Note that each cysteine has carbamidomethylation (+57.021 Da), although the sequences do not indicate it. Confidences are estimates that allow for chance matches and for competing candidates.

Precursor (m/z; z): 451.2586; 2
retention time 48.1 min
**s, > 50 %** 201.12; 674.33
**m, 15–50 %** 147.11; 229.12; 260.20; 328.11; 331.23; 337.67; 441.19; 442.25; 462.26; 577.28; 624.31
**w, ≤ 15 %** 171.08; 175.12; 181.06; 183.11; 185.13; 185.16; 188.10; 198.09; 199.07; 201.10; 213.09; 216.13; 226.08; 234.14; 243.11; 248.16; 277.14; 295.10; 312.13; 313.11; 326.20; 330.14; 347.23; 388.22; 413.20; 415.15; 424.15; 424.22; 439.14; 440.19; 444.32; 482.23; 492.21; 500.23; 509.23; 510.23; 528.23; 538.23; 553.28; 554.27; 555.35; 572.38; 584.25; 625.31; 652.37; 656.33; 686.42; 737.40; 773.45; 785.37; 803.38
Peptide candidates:
1. QSNQLALK - 99%
Formula: C38H68N12O13; Monoisotopic mass: 900.5029 Da; Order not shown by the fragments: none
Fragment matches: 147.11 y1; 188.10 a2; 198.09 b2-18; 199.07 b2-17; 260.20 y2; 312.13 b3-18; 313.11 b3-17; 330.14 b3; 331.23 y3; 440.19 b4-18; 442.25 precursor-18^2; 444.32 y4; 553.28 b5-18; 555.35 y5-17; 572.38 y5; 624.31 b6-18; 686.42 y6; 737.40 b7-18; 773.45 y7

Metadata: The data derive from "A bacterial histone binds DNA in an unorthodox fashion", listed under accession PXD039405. Sample conditions: organism: Bdellovibrio bacteriovorus; material: cells; extract: whole cell extract; method: Q Exactive, HCD, 120 min gradient. The peptides result from digestion with trypsin. MS/MS fragmentation: HCD.